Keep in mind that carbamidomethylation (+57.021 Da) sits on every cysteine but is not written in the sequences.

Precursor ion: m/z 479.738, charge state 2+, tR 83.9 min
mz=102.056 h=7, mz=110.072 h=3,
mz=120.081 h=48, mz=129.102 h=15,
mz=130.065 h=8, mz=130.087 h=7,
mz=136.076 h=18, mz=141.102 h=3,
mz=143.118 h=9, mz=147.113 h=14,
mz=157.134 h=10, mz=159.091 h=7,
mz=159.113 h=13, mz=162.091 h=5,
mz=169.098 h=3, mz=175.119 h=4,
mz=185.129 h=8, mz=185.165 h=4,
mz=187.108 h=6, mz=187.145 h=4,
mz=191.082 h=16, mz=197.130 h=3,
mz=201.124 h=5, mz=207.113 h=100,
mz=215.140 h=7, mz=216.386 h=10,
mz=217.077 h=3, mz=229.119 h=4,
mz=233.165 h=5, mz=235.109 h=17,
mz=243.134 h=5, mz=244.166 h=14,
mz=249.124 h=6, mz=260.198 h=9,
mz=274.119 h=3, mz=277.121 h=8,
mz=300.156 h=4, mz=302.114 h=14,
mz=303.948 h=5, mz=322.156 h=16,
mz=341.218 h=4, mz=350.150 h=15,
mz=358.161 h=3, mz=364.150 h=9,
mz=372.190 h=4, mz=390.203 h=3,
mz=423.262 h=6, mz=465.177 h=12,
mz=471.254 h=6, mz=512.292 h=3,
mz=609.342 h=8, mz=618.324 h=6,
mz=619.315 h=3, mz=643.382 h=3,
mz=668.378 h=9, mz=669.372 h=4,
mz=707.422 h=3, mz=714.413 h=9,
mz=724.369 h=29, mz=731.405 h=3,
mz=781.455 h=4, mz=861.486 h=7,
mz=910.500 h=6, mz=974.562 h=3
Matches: {"SFDWYLK": 0.50, "SFDWYIK": 0.50}
Peak identities, taking the likeliest candidate:
147.11,y1
260.20,y2
423.26,y3
609.34,y4
724.37,y5
235.11,b2
129.10,y1-18
130.09,y1-17
207.11,a2
274.12,internal-DW-28
302.11,internal-DW
322.16,internal-WY-28
350.15,internal-WY
465.18,internal-DWY
120.08,imm(F)
136.08,imm(Y)
159.09,imm(W)

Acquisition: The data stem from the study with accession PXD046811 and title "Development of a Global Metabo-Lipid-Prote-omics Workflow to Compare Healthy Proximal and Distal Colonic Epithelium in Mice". Derived from Mus musculus. Sample details: genotype: wild type; health: healthy. Digest: trypsin. Instrument: Q Exactive HF-X, HCD.